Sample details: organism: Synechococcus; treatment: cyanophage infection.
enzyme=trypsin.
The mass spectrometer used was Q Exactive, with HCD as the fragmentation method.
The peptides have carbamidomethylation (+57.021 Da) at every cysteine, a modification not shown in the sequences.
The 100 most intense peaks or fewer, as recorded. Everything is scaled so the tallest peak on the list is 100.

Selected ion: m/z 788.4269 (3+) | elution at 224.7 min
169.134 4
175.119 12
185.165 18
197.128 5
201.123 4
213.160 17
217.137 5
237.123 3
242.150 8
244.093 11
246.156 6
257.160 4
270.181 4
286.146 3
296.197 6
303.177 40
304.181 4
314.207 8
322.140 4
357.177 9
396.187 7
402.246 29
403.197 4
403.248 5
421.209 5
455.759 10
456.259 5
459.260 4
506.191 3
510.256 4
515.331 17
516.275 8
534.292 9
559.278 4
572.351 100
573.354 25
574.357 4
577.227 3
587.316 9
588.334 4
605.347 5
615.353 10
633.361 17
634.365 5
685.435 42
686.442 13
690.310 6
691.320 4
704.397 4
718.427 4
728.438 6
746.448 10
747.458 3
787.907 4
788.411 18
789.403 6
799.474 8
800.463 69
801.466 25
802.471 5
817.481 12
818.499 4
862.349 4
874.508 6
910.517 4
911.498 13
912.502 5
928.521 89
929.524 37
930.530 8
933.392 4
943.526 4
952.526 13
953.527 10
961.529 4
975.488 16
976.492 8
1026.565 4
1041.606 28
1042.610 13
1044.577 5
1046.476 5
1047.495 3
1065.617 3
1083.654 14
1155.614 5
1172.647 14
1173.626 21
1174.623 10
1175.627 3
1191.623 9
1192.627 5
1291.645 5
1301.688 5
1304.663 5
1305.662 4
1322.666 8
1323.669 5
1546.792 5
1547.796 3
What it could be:
- LVTYGVLAGSTEMIQDIGLVGAR [almost certain]
Molecular formula: C104H175N27O33S | Calculated mass: 2362.2566 Da | Explained intensity: 81% | Bonds covered: 20 of 22 | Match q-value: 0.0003 | Precursor neutral mass: 2362.259 Da
Annotated peaks: 175.119 -> y1; 246.156 -> y2; 303.177 -> y3; 402.246 -> y4; 515.331 -> y5; 572.351 -> y6; 685.435 -> y7; 800.463 -> y8; 928.521 -> y9; 1041.606 -> y10; 1172.647 -> y11; 1301.688 -> y12; 1546.792 -> y15; 213.160 -> b2; 314.207 -> b3; 534.292 -> b5; 633.361 -> b6; 746.448 -> b7; 817.481 -> b8; 874.508 -> b9; 961.529 -> b10; 1191.623 -> b12; 1322.666 -> b13; 910.517 -> y9-H2O; 911.498 -> y9-NH3; 455.759 -> y9-H2O++; 1155.614 -> y11-NH3; 296.197 -> b3-H2O; 459.260 -> b4-H2O; 615.353 -> b6-H2O; 728.438 -> b7-H2O; 799.474 -> b8-H2O; 943.526 -> b10-H2O; 1044.577 -> b11-H2O; 1173.626 -> b12-H2O; 1304.663 -> b13-H2O; 185.165 -> a2; 201.123 -> VT internal; 242.150 -> IQ internal; 244.093 -> QD internal; 270.181 -> GVL internal; 322.140 -> TYG internal; 357.177 -> IQD internal; 421.209 -> VTYG internal; 304.181 -> y3 iso1; 403.248 -> y4 iso1; 456.259 -> y9-H2O++ iso1; 573.354 -> y6 iso1; 574.357 -> y6 iso2; 634.365 -> b6 iso1; 686.442 -> y7 iso1; 747.458 -> b7 iso1; 801.466 -> y8 iso1; 802.471 -> y8 iso2; 912.502 -> y9-NH3 iso1; 929.524 -> y9 iso1; 930.530 -> y9 iso2; 1042.610 -> y10 iso1; 1174.623 -> b12-H2O iso1; 1175.627 -> b12-H2O iso2; 1192.627 -> b12 iso1; 1305.662 -> b13-H2O iso1; 1323.669 -> b13 iso1; 1547.796 -> y15 iso1